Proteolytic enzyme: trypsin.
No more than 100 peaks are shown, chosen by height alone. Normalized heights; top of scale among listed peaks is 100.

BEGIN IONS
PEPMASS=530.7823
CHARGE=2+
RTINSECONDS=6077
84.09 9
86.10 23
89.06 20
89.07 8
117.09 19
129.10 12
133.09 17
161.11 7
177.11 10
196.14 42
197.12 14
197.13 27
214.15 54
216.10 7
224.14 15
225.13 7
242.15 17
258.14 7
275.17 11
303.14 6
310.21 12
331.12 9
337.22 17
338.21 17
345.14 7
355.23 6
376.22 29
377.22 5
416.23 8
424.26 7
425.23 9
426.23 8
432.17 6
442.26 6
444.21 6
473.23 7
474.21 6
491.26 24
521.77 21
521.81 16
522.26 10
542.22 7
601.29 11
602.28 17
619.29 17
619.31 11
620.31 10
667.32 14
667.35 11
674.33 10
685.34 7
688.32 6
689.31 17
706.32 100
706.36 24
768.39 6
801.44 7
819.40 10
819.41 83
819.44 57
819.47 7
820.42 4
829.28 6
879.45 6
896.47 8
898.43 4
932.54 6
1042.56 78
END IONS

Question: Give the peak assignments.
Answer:
y2: 275.17
y3: 376.22
y5: 619.31
y6: 706.32
y7: 819.41
b2: 242.15
b3: 355.23
b4: 442.26
b6: 685.34
y1-H2O: 129.10
y2-NH3: 258.14
y4-H2O: 473.23
y4-NH3: 474.21
y5-H2O: 601.29
y5-NH3: 602.28
y6-H2O: 688.32
y6-NH3: 689.31
b2-H2O: 224.14
b3-H2O: 337.22
b3-NH3: 338.21
b4-H2O: 424.26
b4-NH3: 425.23
b6-H2O: 667.32
b7-H2O: 768.39
a2: 214.15
prec-H2O 2+: 521.77
prec-NH3 2+: 522.26
internal SQD: 331.12
immonium L/I: 86.10
y7 isotope: 820.42

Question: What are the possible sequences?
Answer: QILSQDTQK
How sure: probable, 95%
Close rivals: none